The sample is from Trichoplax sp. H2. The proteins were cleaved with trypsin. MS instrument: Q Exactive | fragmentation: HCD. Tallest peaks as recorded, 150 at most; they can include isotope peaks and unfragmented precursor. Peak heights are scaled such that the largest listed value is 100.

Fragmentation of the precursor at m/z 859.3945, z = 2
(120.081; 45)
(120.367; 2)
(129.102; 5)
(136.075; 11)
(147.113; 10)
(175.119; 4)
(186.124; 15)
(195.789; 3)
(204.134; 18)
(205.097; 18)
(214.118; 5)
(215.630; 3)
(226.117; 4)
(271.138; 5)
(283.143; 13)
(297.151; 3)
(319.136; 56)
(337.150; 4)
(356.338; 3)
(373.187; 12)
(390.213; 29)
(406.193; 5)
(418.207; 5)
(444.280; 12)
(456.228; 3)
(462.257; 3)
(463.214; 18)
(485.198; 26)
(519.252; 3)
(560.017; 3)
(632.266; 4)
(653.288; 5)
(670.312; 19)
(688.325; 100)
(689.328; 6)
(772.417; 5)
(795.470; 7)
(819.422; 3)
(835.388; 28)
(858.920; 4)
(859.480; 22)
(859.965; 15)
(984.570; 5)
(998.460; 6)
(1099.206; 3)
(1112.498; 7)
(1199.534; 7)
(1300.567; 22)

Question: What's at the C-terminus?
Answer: Lysine, i.e. K.

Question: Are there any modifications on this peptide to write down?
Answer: Yes, it is modified: deamidation on N14.

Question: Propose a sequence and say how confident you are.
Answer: FGNVTSNYFPQGSN(+0.98)GK
Match probability: 98%

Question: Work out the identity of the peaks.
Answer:
688.33 y7
319.14 b3
120.08 imm. F
390.21 a4
835.39 y8
485.20 int. PQGSN(+0.98)
1300.57 y12
670.31 y7-H2O
205.10 b2
463.21 y5
204.13 y2
186.12 y2-H2O
373.19 int. FPQ
136.08 imm. Y
147.11 y1
1112.50 y10
1199.53 y11
689.33 y7 13C
998.46 y9
271.14 int. GNV
129.10 y1-H2O
214.12 int. NV
418.21 b4
406.19 y4
226.12 int. PQ
519.25 b5

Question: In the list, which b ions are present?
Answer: b2, b3, b4 and b5.

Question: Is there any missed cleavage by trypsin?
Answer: Zero missed sites.

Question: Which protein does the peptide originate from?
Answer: Eukaryotic translation initiation factor 3 subunit B (TRIADDRAFT_21889, B3RPX9, Trichoplax adhaerens), residues 90 to 105.